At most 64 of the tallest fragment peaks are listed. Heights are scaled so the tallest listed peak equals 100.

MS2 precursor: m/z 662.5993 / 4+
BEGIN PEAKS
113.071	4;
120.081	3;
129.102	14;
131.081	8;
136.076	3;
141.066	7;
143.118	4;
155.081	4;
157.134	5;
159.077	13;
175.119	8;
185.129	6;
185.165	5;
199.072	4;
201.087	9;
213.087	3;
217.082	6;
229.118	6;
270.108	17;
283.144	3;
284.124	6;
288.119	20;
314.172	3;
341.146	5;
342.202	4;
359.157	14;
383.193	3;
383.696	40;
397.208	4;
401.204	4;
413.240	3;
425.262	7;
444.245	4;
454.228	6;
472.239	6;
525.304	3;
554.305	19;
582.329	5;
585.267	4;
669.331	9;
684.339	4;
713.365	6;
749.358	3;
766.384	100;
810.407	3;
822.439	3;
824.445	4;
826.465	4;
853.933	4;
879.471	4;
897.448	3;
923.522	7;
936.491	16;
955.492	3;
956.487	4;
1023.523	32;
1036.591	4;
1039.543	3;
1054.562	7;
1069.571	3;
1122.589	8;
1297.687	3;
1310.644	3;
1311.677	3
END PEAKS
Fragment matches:
- 175.119: y1 +R
- 425.262: y3 +HL
- 554.305: y4 +E
- 669.331: y5 +D
- 766.384: y6 +P
- 383.696: y6++
- 879.471: y7 +I
- 936.491: y8 +G
- 1023.523: y9 +S
- 1122.589: y10 +V
- 1310.644: y12 +GM
- 853.933: y16++
- 159.077: b2 +AS
- 288.119: b3 +E
- 359.157: b4 +A
- 472.239: b5 +L
- 749.358: y6-NH3
- 141.066: b2-H2O
- 270.108: b3-H2O
- 341.146: b4-H2O
- 454.228: b5-H2O
- 923.522: b9-H2O
- 131.081: a2
- 444.245: a5
- 155.081: PG internal
- 157.134: AL-CO internal
- 185.129: AL internal
- 199.072: SE-H2O internal
- 201.087: EA internal
- 213.087: PD internal
- 217.082: SE internal
- 229.118: VE internal
- 284.124: PGE internal
- 314.172: EAL internal
- 342.202: LVE internal
- 383.193: GIPD internal
- 397.208: PGEI internal
- 401.204: SEAL internal
- 413.240: EALV internal
- 585.267: PGEIGM internal
Candidates, best first:
1. ASEALVEIKPGEIGMVSGIPDEHLR 99%
Modified residues: none
Chemical formula: C115H191N31O38S
Intensity explained: 81%
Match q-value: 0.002
Protein: NADH dehydrogenase [ubiquinone] iron-sulfur protein 4, mitochondrial (LOC101264166, A0A3Q7FZ28)
Position in protein: 29-53
Cleavage: one end was not made by the enzyme
Residues whose order the peaks leave open: A1-S2, V6-K9, P10-I13, G14-M15, H23-L24

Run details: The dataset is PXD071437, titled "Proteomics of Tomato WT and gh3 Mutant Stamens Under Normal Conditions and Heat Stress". The biological material was derived from Solanum lycopersicum. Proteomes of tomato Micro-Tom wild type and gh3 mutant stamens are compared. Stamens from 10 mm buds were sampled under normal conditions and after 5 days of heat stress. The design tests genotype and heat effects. The enzyme used for digestion was trypsin. Instrument | Q Exactive.